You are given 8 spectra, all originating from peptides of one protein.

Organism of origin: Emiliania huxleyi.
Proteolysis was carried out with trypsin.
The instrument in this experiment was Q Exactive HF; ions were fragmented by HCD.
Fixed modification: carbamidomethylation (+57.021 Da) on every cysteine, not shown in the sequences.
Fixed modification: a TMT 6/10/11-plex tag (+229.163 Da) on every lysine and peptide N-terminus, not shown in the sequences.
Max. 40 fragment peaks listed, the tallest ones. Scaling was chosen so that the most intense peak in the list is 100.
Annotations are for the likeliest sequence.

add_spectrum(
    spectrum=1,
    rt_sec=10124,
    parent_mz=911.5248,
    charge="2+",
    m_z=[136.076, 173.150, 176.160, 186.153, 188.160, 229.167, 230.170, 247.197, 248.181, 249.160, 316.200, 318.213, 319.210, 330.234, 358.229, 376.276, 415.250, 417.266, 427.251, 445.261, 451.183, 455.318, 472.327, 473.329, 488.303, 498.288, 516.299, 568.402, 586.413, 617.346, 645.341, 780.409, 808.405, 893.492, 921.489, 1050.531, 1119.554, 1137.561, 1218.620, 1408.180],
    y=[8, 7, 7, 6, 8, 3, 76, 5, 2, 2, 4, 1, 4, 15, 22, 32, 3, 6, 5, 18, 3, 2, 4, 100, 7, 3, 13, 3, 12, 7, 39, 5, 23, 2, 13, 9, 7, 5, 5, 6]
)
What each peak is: {"y1 +K": 376.28, "y2 +P": 473.33, "y3 +L": 586.41, "b1 +Q": 358.23, "b2 +S": 445.26, "b3 +A": 516.30, "b4 +E": 645.34, "b5 +Y": 808.41, "b6 +I": 921.49, "b7 +E": 1050.53, "b8 +S": 1137.56, "y2-H2O": 455.32, "y3-H2O": 568.40, "b2-H2O": 427.25, "b3-H2O": 498.29, "b8-H2O": 1119.55, "b9-H2O": 1218.62, "a1": 330.23, "a2": 417.27, "a3": 488.30, "a4": 617.35, "a5": 780.41, "a6": 893.49, "int. SAEY": 451.18, "imm(Y)": 136.08, "tag ion": 230.17}
What it could be:
* QSAEYIESVLPK (confidence 99%)

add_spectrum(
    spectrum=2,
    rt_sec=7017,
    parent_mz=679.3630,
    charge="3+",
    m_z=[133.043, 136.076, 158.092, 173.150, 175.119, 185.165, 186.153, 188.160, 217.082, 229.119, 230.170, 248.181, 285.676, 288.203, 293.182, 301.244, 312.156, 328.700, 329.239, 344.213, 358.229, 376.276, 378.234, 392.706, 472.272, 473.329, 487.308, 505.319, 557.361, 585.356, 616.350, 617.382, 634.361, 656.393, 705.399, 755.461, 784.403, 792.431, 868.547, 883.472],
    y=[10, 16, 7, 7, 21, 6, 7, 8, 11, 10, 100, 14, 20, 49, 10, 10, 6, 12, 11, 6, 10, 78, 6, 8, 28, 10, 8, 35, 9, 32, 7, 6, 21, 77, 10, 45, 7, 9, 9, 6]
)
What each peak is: {"y1 +K": 376.28, "y2 +E": 505.32, "y3 +E": 634.36, "y4 +A": 705.40, "y5 +S": 792.43, "b1 +Q": 358.23, "b2 +N": 472.27, "b3 +L": 585.36, "b4 +A": 656.39, "b5 +V": 755.46, "b6 +I": 868.55, "y2-H2O": 487.31, "y3-H2O": 616.35, "a3": 557.36, "int. DT": 217.08, "int. ID": 229.12, "imm(C(cam))": 133.04, "tag ion": 230.17}
What it could be:
* QNLAVIDTCSAEEK (confidence 99%)

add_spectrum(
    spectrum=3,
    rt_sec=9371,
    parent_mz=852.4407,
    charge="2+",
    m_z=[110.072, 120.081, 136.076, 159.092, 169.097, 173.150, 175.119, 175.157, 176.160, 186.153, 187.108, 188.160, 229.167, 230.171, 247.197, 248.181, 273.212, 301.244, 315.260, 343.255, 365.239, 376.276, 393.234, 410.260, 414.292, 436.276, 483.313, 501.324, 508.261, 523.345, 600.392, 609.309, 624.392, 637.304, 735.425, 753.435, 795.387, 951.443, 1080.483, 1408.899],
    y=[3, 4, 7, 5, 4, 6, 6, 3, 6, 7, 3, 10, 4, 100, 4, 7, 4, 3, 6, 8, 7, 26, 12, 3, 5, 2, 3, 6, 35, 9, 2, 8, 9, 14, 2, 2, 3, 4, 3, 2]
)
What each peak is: {"y1 +K": 376.28, "y2 +F": 523.35, "y3 +T": 624.39, "y4 +E": 753.44, "b1 +Y": 393.23, "b2 +D": 508.26, "b3 +E": 637.30, "b5 +WQ": 951.44, "b6 +E": 1080.48, "y4-H2O": 735.43, "a1": 365.24, "a3": 609.31, "imm(F)": 120.08, "imm(Y)": 136.08, "imm(W)": 159.09, "tag ion": 230.17}
What it could be:
* YDEWQETFK (confidence 99%)

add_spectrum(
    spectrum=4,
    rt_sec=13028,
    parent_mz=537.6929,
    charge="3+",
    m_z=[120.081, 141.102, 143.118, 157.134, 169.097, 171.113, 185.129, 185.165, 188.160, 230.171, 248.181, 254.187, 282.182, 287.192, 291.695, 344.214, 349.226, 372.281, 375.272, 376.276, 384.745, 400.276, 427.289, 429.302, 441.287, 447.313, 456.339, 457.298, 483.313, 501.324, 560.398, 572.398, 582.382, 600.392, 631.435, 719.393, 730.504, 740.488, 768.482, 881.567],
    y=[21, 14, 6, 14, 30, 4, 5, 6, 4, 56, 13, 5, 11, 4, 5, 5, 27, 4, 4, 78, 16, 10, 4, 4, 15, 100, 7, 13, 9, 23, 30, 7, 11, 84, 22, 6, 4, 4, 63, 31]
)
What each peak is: {"y1 +K": 376.28, "y2 +A": 447.31, "y3 +L": 560.40, "y4 +A": 631.44, "y5 +V": 730.50, "b1 +G": 287.19, "b2 +L": 400.28, "b3 +T": 501.32, "b4 +V": 600.39, "b6 +PA": 768.48, "b7 +L": 881.57, "y2-H2O": 429.30, "b3-H2O": 483.31, "b4-H2O": 582.38, "a2": 372.28, "a4": 572.40, "a6": 740.49, "int. PA-CO": 141.10, "int. VA-CO": 143.12, "int. AL-CO": 157.13, "int. PA": 169.10, "int. VA": 171.11, "int. AL": 185.13, "int. PAL": 282.18, "tag ion": 230.17}
What it could be:
* GLTVPALVALAK (confidence 99%)

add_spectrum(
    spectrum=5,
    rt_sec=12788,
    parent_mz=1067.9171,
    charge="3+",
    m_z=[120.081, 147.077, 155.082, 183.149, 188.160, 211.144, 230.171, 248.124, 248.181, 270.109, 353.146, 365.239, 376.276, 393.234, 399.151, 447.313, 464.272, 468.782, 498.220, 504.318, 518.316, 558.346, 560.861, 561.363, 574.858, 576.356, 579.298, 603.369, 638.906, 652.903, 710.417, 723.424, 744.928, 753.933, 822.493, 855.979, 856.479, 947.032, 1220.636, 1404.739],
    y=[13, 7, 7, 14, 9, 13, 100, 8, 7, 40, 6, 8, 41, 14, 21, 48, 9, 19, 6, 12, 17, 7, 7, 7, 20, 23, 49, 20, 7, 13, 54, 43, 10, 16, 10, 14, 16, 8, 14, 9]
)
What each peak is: {"y1 +K": 376.28, "y2 +A": 447.31, "y3 +E": 576.36, "y4 +F": 723.42, "y5 +V": 822.49, "y9": 1220.64, "b1 +Y": 393.23, "b2 +A": 464.27, "b3 +D": 579.30, "b4++ +K": 468.78, "b5++ +V": 518.32, "b6++ +L": 574.86, "b7++ +G": 603.37, "b8++ +V": 652.90, "b9++ +D": 710.42, "b10++ +S": 753.93, "b12++ +FG": 855.98, "y3-H2O": 558.35, "b10-H2O++": 744.93, "b14-H2O++": 947.03, "b23-H2O++": 1404.74, "a1": 365.24, "int. PG": 155.08, "int. PGD": 270.11, "int. PGDE": 399.15, "int. PGDEV": 498.22, "imm(F)": 120.08, "tag ion": 230.17, "b12++ isotope": 856.48}
What it could be:
* YADKVLGVDSFGLSAPGDEVFEAK (confidence 99%)

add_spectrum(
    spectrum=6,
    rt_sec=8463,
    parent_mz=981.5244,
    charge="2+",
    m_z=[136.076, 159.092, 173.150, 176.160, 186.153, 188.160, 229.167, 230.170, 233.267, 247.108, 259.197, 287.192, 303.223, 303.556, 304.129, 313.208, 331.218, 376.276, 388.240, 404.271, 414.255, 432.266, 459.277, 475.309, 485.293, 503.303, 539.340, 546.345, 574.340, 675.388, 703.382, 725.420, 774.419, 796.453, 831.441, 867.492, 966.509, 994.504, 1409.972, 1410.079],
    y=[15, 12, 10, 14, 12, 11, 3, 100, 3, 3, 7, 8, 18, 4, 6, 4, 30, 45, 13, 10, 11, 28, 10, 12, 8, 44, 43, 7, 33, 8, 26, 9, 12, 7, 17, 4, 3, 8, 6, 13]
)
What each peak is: {"y1 +K": 376.28, "y2 +Y": 539.34, "y3 +W": 725.42, "y4 +A": 796.45, "y5 +A": 867.49, "b1 +T": 331.22, "b2 +T": 432.27, "b3 +A": 503.30, "b4 +A": 574.34, "b5 +E": 703.38, "b6 +A": 774.42, "b7 +G": 831.44, "b8 +Y": 994.50, "b2-H2O": 414.26, "b3-H2O": 485.29, "a1": 303.22, "a2": 404.27, "a3": 475.31, "a4": 546.35, "a5": 675.39, "a8": 966.51, "imm(Y)": 136.08, "imm(W)": 159.09, "tag ion": 230.17}
What it could be:
* TTAAEAGYTAAWYK (confidence 99%)

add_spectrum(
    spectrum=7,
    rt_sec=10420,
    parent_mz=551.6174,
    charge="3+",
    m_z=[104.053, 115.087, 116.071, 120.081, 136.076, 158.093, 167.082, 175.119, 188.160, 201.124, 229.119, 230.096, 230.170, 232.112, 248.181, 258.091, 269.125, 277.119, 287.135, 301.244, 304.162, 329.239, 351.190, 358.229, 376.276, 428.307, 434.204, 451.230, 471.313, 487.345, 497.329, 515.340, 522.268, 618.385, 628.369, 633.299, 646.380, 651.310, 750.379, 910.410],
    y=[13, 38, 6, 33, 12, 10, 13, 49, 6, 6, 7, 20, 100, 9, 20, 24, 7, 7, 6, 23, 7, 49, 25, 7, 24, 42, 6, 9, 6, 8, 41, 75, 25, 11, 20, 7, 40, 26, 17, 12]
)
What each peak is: {"y1 +R": 175.12, "y2 +E": 304.16, "y3 +F": 451.23, "y4 +A": 522.27, "y5 +E": 651.31, "y6 +V": 750.38, "y7 +C": 910.41, "b1 +V": 329.24, "b2 +V": 428.31, "b3 +S": 515.34, "b4 +M": 646.38, "y1-NH3": 158.09, "y2-NH3": 287.14, "y3-NH3": 434.20, "y5-H2O": 633.30, "b3-H2O": 497.33, "b4-H2O": 628.37, "a1": 301.24, "a3": 487.35, "a4": 618.39, "int. VE-CO": 201.12, "int. VE": 229.12, "int. PC-CO": 230.10, "int. PC": 258.09, "int. FE": 277.12, "imm(M)": 104.05, "imm(F)": 120.08, "tag ion": 230.17}
What it could be:
* VVSMPCVEAFER (confidence 99%)

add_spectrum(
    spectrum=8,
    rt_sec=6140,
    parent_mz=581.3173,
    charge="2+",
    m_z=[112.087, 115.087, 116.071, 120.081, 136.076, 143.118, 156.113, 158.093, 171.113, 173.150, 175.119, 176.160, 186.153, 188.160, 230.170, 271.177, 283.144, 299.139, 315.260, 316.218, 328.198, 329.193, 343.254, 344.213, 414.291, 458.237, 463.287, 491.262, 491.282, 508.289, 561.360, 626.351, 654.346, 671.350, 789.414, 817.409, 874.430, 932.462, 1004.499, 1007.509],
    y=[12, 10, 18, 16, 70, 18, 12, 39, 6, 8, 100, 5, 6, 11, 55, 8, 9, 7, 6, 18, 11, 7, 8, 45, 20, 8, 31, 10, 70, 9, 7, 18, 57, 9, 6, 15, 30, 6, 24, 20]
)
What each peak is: {"y1 +R": 175.12, "y4 +YGI": 508.29, "y5 +Y": 671.35, "b1 +N": 344.21, "b2 +F": 491.28, "b3 +Y": 654.35, "b4 +Y": 817.41, "b5 +G": 874.43, "y1-NH3": 158.09, "y2-NH3": 271.18, "y3-NH3": 328.20, "y4-NH3": 491.26, "a1": 316.22, "a2": 463.29, "a3": 626.35, "a4": 789.41, "int. GI-CO": 143.12, "int. GI": 171.11, "imm(R-NH3)": 112.09, "imm(F)": 120.08, "imm(Y)": 136.08, "tag ion": 230.17}
What it could be:
* NFYYGIR (confidence 99%)

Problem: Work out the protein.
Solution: Transketolase (EMIHUDRAFT_437959, R1DMT8).

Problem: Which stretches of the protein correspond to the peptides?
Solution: YDEWQETFK (347-355), NFYYGIR (441-447), QNLAVIDTCSAEEK (558-571), VVSMPCVEAFER (616-627), QSAEYIESVLPK (628-639), TTAAEAGYTAAWYK (645-658), YADKVLGVDSFGLSAPGDEVFEAK (659-682), GLTVPALVALAK (683-694).

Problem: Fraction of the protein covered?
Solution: A total of 104 of 694 residues (15%).